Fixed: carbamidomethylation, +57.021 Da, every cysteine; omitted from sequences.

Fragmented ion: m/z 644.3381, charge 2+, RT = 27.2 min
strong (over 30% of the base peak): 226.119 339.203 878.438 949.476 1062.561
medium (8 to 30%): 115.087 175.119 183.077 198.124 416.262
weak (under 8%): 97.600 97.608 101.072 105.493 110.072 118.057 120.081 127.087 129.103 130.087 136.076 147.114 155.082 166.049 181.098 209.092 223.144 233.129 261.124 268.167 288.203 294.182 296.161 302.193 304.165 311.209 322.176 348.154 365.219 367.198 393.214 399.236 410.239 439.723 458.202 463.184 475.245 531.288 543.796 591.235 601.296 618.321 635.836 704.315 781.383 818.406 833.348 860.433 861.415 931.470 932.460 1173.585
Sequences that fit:
1. [Delta:H(2)C(2)]-AQLAPYSDQLR | 0.85
Modifications: an acetaldehyde adduct on the N-terminus
Calculated monoisotopic mass: 1286.6619 Da
Bonds covered: 9 of 10
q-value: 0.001
Protein: Apolipoprotein A-I (APOA1, A0A452S0P0)
Neutral mass: 1286.662 Da
Ion assignments:
y7: 878.44
b2: 226.12
b3: 339.20
y8: 949.48
y9: 1062.56
a2: 198.12
y3: 416.26
y1: 175.12
y6: 781.38
b3-NH3: 322.18
y7++: 439.72
y5: 618.32
y7-NH3: 861.42
b4: 410.24
imm Q: 101.07
b4-NH3: 393.21
y7-H2O: 860.43
internal-PYSD: 463.18
internal-PY-CO: 233.13
imm Y: 136.08
a3: 311.21
internal-PY: 261.12
y5-NH3: 601.30
y4: 531.29
y3-NH3: 399.24
y8-H2O: 931.47
y10-NH3: 1173.59
internal-PYS: 348.15
y8++: 475.25
y2: 288.20
b2-NH3: 209.09

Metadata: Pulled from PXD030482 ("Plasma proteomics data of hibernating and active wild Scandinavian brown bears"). Organism: Ursus arctos arctos. Sample conditions: material: blood plasma (EDTA); extract: 50K MWCO filter permeate. Proteins were subjected to digestion with trypsin. Spectra from Q Exactive HF, fragmentation method HCD.